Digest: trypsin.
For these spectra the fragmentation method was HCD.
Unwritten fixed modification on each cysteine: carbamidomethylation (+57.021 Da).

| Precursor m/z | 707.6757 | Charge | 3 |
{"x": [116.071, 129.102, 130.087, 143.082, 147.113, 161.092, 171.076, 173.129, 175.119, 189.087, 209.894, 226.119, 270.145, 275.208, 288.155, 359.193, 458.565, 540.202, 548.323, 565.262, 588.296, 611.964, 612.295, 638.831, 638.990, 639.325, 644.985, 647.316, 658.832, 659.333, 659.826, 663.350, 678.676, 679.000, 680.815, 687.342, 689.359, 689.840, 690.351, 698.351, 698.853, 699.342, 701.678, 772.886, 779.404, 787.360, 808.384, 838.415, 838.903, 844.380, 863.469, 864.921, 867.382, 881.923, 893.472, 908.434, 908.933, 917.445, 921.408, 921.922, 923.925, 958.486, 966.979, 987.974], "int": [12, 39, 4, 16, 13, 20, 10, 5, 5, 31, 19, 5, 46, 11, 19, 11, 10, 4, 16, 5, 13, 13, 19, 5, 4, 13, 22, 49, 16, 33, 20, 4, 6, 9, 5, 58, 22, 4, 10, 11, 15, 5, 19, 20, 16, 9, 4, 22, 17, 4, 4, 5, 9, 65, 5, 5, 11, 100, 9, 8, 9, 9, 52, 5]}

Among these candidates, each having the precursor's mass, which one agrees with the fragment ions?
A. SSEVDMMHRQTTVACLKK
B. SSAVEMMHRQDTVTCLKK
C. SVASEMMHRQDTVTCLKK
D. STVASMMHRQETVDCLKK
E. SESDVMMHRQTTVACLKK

D, that is, STVASMMHRQETVDCLKK. Matched b and y ions: 7 for A, 7 for B, 7 for C, 19 for D and 7 for E.

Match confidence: 90%
Peak annotations:
- 147.113: y(1)
- 275.208: y(2)
- 548.323: y(4)
- 663.350: y(5)
- 863.469: y(7)
- 638.831: y(10)++
- 772.886: y(12)++
- 838.415: y(13)++
- 881.923: y(14)++
- 917.445: y(15)++
- 611.964: y(15)+++
- 966.979: y(16)++
- 644.985: y(16)+++
- 189.087: b(2)
- 288.155: b(3)
- 359.193: b(4)
- 565.262: b(10)++
- 787.360: b(14)++
- 867.382: b(15)++
- 923.925: b(16)++
- 987.974: b(17)++
- 129.102: y(1)-H2O
- 130.087: y(1)-NH3
- 698.853: y(11)-NH3++
- 908.434: y(15)-H2O++
- 908.933: y(15)-NH3++
- 171.076: b(2)-H2O
- 270.145: b(3)-H2O
- 161.092: a(2)
- 701.678: p-H2O+++
- 612.295: y(15)+++ iso1